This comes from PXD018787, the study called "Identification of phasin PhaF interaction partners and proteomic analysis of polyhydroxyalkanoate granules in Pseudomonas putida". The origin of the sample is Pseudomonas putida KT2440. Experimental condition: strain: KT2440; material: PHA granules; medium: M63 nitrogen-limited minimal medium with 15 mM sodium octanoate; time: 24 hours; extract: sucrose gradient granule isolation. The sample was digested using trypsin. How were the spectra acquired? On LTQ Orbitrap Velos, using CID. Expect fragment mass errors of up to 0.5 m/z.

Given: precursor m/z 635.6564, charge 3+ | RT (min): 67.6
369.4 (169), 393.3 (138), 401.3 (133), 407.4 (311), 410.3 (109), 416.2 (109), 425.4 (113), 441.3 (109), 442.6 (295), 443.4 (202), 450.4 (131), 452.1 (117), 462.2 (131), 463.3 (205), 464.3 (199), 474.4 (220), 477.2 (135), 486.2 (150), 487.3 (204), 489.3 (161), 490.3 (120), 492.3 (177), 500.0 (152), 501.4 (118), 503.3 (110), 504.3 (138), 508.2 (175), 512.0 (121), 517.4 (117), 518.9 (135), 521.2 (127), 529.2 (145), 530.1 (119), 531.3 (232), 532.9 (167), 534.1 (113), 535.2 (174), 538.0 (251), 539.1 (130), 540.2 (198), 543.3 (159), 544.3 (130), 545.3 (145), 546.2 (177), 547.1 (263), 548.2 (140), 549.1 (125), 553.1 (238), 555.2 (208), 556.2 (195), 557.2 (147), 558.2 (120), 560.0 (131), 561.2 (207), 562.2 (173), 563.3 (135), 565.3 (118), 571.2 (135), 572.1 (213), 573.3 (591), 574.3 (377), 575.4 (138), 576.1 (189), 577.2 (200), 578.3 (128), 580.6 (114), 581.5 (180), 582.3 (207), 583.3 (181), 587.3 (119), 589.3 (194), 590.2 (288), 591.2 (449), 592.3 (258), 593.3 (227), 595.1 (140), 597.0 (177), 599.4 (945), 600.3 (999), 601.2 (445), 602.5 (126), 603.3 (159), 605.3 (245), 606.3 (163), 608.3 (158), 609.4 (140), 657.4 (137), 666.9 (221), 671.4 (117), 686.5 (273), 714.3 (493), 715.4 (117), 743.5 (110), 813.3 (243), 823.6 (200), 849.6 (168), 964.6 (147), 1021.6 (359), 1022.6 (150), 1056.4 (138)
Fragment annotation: 416.2 = b3+; 474.4 = y4+; 547.1 = y10++; 573.3 = y5+; 666.9 = b12++; 686.5 = y6+; 714.3 = b6+; 715.4 = b6+ iso1; 813.3 = b7+; 823.6 = b15++; 849.6 = y7+; 964.6 = y8+; 1021.6 = y9+; 1022.6 = y9+ iso1; 1056.4 = b10+
Putative IDs:
* [Carbamidomethyl]-DDQQGIVAGDYIVDVLK [0.70]
* something unlisted [0.30]
Neutral mass: 1903.947 Da